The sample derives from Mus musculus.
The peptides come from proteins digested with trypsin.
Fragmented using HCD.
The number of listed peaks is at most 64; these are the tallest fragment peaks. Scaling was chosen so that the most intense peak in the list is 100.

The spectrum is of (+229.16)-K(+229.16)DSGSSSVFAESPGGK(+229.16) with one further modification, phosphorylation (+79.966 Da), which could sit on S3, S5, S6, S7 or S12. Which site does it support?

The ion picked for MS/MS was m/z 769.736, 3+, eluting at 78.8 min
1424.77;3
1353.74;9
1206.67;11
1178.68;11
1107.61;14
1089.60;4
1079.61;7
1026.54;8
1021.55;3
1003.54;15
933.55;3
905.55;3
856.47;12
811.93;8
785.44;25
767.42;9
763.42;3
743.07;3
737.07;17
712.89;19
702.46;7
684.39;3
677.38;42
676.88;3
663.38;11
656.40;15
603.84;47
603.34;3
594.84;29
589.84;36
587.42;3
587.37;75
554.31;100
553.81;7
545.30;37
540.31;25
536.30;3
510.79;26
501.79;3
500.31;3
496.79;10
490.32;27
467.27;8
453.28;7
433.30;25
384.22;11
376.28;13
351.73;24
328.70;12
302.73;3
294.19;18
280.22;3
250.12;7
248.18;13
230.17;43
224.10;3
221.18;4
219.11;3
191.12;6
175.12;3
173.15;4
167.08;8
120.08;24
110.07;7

Modification site S12, peptide (+229.16)-K(+229.16)DSGSSSVFAES(+79.97)PGGK(+229.16). S12 accounts for b7²⁺ at 554.31, b8²⁺ at 603.84 and b9²⁺ at 677.38, which S7 cannot do. b7²⁺ at 554.31, b8²⁺ at 603.84 and b9²⁺ at 677.38 can be explained by S12 but not by S6. The observation of b7²⁺ at 554.31, b8²⁺ at 603.84 and b9²⁺ at 677.38 is consistent with S12 and inconsistent with S5.

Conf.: almost certain, 99%
Identified fragments:
554.31 → b7²⁺
587.37 → y4
603.84 → b8²⁺
230.17 → tag ion
677.38 → b9²⁺
545.30 → b7-H2O²⁺
594.84 → b8-H2O²⁺
490.32 → y3
510.79 → b6²⁺
785.44 → y6-H3PO4
433.30 → y2
120.08 → F immonium
351.73 → b2²⁺
712.89 → b10²⁺
294.19 → y4²⁺
737.07 → p-H3PO4³⁺
1003.54 → b6-NH3
656.40 → y5-H3PO4
1107.61 → b7
376.28 → y1
856.47 → y7-H3PO4
328.70 → y5-H3PO4²⁺
1206.67 → b8
1178.68 → a8
1353.74 → b9
811.93 → b12-H3PO4²⁺
467.27 → b5²⁺
1079.61 → a7
702.46 → b2
191.12 → internal FA-CO
1089.60 → b7-H2O
501.79 → b6-H2O²⁺
933.55 → b5
905.55 → a5
219.11 → internal FA